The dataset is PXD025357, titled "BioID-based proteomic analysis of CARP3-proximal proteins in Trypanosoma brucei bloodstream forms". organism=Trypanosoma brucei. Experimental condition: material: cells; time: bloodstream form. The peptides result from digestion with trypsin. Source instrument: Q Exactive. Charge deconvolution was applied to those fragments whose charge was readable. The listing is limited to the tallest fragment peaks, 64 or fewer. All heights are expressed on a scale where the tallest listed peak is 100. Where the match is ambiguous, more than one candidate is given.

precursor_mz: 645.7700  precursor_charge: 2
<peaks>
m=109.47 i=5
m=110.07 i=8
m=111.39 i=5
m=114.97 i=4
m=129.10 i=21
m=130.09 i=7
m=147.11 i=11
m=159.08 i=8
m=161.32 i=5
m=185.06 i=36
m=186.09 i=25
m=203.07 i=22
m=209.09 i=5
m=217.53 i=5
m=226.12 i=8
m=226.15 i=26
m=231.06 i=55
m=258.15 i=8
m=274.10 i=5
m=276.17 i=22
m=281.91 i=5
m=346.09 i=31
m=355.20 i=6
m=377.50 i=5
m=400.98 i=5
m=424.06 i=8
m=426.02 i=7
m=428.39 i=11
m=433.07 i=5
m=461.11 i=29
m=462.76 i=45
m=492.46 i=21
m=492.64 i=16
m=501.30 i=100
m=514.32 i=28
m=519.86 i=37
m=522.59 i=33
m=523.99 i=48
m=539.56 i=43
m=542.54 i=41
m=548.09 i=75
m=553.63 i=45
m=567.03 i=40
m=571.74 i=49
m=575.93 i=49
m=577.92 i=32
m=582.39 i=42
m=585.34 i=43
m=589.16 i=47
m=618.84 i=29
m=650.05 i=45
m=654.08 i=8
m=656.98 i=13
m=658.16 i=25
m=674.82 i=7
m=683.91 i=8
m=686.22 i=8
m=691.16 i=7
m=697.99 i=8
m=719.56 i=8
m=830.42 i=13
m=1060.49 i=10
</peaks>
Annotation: 147.11 -> y1 +K | 501.30 -> y4 +PKE | 830.42 -> y7 +DDV | 1060.49 -> y9 +DD | 231.06 -> b2 +DD | 346.09 -> b3 +D | 461.11 -> b4 +D | 691.16 -> b6 +DD | 129.10 -> y1-18 | 130.09 -> y1-17 | 258.15 -> y2-18 | 203.07 -> a2 | 355.20 -> int(PKE)
Peptide: DDDDDDVPKEK (0.99)
Mods: none
Molecular formula: C51H79N13O26
Calculated monoisotopic mass: 1289.5259 Da
Error: -0.4 ppm
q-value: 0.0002